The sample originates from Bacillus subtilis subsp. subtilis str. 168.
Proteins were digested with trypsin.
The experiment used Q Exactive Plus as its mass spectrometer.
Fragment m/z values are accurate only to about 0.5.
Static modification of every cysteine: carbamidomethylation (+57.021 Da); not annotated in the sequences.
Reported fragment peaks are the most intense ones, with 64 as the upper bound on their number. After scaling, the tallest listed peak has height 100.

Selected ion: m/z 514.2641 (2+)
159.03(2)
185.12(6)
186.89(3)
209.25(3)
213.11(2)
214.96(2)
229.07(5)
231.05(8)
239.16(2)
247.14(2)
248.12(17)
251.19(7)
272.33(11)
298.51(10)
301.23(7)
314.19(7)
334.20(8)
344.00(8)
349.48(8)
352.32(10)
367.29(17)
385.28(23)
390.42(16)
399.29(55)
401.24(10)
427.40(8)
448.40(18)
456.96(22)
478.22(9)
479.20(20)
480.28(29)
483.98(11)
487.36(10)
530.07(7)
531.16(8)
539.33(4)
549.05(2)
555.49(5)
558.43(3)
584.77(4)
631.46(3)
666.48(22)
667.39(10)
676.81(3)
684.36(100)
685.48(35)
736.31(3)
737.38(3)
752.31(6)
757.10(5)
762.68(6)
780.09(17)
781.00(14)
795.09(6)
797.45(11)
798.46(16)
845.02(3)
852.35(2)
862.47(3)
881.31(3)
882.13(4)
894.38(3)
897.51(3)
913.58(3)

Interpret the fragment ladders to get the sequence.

The neutral mass of the precursor (m/z 514.2641, 2+) is 1026.514 Da.

Stepping through the y ions from the C-terminus, beginning from water plus a proton (19.018):
y2 248.12: +229.10 = possibly D + N, or K/Q + T (order not shown)
y3 385.28: +137.16 = H
y5 684.36: +299.08 = possibly L/I + W (order not shown)
y6 797.45: +113.09 = L/I
Last y -> MH+ (whole peptide): 230.07 = possibly D + D, or E + T, or M + V (order not shown)

b-ion ladder, read starting at the N-terminus, from a single proton (1.007):
b2 231.05: +230.04 = possibly D + D, or E + T, or M + V (order not shown)
b3 344.00: +112.95 = L/I
b4 530.07: +186.07 = W
b ion 881.31: +351.24 = an open gap
Delta mass, final b ion to full peptide (MH+ minus water): 128.20 = K/Q

Between the cleavages of b 530.07 and y 385.28, by the precursor mass: 113.18 = L/I
Between the cleavages of b 881.31 and y 248.12, by the precursor mass: 100.90 = T

What the steps support is <gap 230.04>LWLHT(K/Q); they leave the rest open. Read L as L or I.

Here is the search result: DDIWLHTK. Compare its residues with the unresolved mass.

230.04 Da is DD, whose residues add up to 230.054.
Peptide mass: 1026.513 Da (calculated).

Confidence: almost certain
Fragment ions:
159.03 imm. W
213.11 b2-H2O
231.05 b2
248.12 y2
344.00 b3
367.29 y3-H2O
385.28 y3
399.29 y6²⁺
456.96 y7²⁺
480.28 y4-H2O
530.07 b4
684.36 y5
685.48 y5 13C
752.31 a6
797.45 y6
881.31 b7
894.38 y7-H2O